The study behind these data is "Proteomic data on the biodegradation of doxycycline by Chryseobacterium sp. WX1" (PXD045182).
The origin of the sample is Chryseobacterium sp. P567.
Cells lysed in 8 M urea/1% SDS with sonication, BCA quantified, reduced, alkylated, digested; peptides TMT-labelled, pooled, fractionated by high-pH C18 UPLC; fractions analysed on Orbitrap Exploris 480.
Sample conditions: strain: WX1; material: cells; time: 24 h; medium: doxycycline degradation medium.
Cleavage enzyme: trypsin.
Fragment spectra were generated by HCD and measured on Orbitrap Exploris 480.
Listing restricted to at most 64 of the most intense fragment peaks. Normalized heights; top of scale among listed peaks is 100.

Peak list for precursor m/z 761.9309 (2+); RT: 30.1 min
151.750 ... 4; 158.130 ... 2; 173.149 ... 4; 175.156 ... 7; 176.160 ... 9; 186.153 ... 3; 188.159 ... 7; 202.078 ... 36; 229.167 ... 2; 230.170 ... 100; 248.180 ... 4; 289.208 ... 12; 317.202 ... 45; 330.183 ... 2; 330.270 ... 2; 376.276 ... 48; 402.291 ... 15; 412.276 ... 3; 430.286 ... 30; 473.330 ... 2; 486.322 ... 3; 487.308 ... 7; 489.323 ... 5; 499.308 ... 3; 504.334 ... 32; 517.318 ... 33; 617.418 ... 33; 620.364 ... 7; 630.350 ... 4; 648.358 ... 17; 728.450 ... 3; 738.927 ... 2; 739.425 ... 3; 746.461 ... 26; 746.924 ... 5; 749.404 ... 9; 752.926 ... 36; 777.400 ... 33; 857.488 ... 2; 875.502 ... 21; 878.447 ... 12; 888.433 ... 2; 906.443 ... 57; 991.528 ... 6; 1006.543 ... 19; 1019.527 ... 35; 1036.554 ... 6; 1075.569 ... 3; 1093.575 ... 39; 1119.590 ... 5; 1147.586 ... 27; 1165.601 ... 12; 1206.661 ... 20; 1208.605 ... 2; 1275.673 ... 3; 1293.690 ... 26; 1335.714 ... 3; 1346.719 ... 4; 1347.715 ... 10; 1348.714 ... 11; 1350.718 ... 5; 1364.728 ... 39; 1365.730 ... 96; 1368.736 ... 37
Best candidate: (+229.16)-SLSMEELQK(+229.16)
Probability: 0.50
Runners-up: (+229.16)-SISMEELQK(+229.16) - 0.50
Fragment assignments, taking the likeliest candidate: 230.170 whole tag; 289.208 a1; 317.202 b1; 376.276 y1; 402.291 a2; 412.276 b2-H2O; 430.286 b2; 486.322 y2-H2O; 487.308 y2-NH3; 489.323 a3; 499.308 b3-H2O; 504.334 y2; 517.318 b3; 617.418 y3; 620.364 a4; 630.350 b4-H2O; 648.358 b4; 728.450 y4-H2O; 746.461 y4; 749.404 a5; 752.926 precursor-H2O 2+; 777.400 b5; 857.488 y5-H2O; 875.502 y5; 878.447 a6; 888.433 b6-H2O; 906.443 b6; 991.528 a7; 1006.543 y6; 1019.527 b7; 1075.569 y7-H2O; 1093.575 y7; 1119.590 a8; 1147.586 b8; 1206.661 y8